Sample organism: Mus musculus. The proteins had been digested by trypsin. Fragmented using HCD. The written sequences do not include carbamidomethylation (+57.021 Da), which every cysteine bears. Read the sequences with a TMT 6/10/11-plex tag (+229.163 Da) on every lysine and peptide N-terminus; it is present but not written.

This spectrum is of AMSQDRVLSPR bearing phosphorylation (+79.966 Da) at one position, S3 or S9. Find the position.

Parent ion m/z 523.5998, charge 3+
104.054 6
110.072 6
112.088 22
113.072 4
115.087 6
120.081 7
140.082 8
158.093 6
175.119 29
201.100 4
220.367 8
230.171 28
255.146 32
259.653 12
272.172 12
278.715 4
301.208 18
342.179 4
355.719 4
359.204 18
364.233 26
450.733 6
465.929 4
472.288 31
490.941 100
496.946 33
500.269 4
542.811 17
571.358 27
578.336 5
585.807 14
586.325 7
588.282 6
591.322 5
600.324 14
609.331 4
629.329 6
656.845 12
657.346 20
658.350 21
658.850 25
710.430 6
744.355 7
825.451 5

The modification must be on S3, not on S9, to fit y6++ at 364.233, y4 at 472.288 and y5 at 571.358. It sits on S3: AMS[+79.9663]QDRVLSPR.

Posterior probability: 0.99
Peak identities:
| m/z | ion |
|---|---|
| 104.054 | Imm-M |
| 112.088 | Imm-R-NH3 |
| 158.093 | y1-NH3 |
| 175.119 | y1 |
| 230.171 | intact tag |
| 255.146 | y2-NH3 |
| 272.172 | y2 |
| 301.208 | b1 |
| 342.179 | y3-NH3 |
| 355.719 | y6-NH3++ |
| 359.204 | y3 |
| 364.233 | y6++ |
| 450.733 | b6-H3PO4++ |
| 472.288 | y4 |
| 490.941 | parent-H3PO4+++ |
| 500.269 | b7-H3PO4++ |
| 571.358 | y5 |
| 585.807 | y10-H3PO4++ |
| 600.324 | b9-H3PO4++ |
| 629.329 | b4-H3PO4 |
| 710.430 | y6-NH3 |
| 744.355 | b5-H3PO4 |
| 825.451 | y7-NH3 |